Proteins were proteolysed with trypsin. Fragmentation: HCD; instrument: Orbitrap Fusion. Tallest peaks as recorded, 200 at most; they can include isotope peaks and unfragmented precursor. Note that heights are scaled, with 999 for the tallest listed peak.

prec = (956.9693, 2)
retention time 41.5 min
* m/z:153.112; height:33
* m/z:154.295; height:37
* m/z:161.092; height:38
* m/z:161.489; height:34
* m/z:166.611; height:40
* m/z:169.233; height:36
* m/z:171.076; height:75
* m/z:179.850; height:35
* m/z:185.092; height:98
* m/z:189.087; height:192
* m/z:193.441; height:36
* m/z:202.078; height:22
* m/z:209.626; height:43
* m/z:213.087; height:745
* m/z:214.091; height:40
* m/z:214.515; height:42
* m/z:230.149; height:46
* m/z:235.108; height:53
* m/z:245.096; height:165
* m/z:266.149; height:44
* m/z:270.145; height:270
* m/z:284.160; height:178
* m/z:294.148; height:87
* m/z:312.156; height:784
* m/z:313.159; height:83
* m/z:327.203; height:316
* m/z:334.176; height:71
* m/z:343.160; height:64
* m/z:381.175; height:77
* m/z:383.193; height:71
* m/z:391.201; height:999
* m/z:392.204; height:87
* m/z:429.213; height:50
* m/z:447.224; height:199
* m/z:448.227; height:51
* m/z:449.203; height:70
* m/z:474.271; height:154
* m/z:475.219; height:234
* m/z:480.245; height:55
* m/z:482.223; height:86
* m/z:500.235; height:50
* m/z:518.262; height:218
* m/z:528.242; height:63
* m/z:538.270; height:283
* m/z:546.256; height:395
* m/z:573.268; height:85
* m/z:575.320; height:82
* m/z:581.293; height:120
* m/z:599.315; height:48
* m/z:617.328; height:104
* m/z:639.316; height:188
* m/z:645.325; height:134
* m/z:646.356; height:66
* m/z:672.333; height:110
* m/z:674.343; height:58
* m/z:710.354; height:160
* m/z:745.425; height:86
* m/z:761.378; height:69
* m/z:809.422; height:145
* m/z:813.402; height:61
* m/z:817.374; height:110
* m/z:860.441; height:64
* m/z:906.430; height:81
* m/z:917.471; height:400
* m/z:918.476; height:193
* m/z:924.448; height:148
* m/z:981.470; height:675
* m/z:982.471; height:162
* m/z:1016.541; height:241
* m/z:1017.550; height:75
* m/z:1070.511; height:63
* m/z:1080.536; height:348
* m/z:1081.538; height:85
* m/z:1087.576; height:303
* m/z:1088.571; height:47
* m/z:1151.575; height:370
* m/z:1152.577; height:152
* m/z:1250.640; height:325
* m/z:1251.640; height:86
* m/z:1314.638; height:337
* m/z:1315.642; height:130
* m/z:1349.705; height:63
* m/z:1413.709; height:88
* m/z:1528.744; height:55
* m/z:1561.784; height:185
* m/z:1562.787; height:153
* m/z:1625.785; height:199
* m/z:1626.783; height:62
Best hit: TSVPDVYAVGDVATFPM(+15.99)K
Certainty: very strong, 99%
Modified residues: oxidation on M17 | Precursor error: -2.5 ppm | Explained intensity: 86% | Bonds covered: 15 of 17 | Measured neutral mass: 1911.924 Da
Fragment assignments: 391.201 = y3 | 312.156 = internal VPD | 213.087 = internal PD | 981.470 = y9 | 917.471 = y9-CH4SO | 546.256 = internal PDVYA | 1151.575 = y11 | 1080.536 = y10 | 1314.638 = y12 | 1250.640 = y12-CH4SO | 327.203 = y3-CH4SO | 1087.576 = y11-CH4SO | 538.270 = y4 | 270.145 = b3-H2O | 1016.541 = y10-CH4SO | 475.219 = internal PDVY | 1625.785 = y15 | 918.476 = y9-CH4SO M+1 | 189.087 = b2 | 639.316 = y5 | 1561.784 = y15-CH4SO | 284.160 = internal SVP | 245.096 = internal PM(+15.99) | 982.471 = y9 M+1 | 710.354 = y6 | 474.271 = y4-CH4SO | 1562.787 = y15-CH4SO M+1 | 1152.577 = y11 M+1 | 924.448 = y8 | 809.422 = y7 | 645.325 = internal PDVYAV | 1315.642 = y12 M+1 | 581.293 = b6-H2O | 185.092 = internal PD-CO | 1413.709 = y13 | 294.148 = y2 | 392.204 = y3 M+1 | 1251.640 = y12-CH4SO M+1 | 482.223 = b5-H2O | 745.425 = y7-CH4SO | 1081.538 = y10 M+1 | 313.159 = internal VPD M+1 | 575.320 = y5-CH4SO | 1017.550 = y10-CH4SO M+1 | 171.076 = b2-H2O | 334.176 = internal VYA | 449.203 = internal DVYA | 646.356 = y6-CH4SO | 343.160 = internal AVGD | 1349.705 = y13-CH4SO | 1626.783 = y15 M+1 | 813.402 = y15²⁺ | 1528.744 = y14 | 235.108 = internal YA | 500.235 = b5 | 1088.571 = y11-CH4SO M+1 | 230.149 = y2-CH4SO | 266.149 = internal SVP-H2O | 214.091 = internal PD M+1 | 161.092 = a2